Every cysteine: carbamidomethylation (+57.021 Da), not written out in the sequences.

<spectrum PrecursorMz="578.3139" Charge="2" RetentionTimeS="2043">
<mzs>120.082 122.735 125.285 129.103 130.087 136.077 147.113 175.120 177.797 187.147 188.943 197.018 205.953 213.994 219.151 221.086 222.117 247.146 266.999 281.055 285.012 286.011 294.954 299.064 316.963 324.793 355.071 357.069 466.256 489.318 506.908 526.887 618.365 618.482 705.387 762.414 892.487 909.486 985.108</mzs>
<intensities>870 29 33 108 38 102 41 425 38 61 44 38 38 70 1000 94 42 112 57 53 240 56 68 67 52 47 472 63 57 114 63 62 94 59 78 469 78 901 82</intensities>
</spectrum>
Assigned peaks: y1 +R (175.120) | y4 +SVK (489.318) | y5 +E (618.365) | y6 +S (705.387) | y7 +G (762.414) | y8 +F (909.486) | b2 +FV (247.146) | a2 (219.151) | immonium F (120.082)
Hits:
#1 FVFGSESVKR (prob. 0.99)
Modified residues: none | Elemental formula: C53H82N14O15 | Mass error: +4.2 ppm | Share of listed intensity explained: 63% | Backbone bonds with an ion: 6 of 9 | Order not shown by the fragments: F1-V2, S7-K9

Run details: Material from Homo sapiens was analysed. Peptides were produced with trypsin as the protease. Spectra were acquired by HCD fragmentation.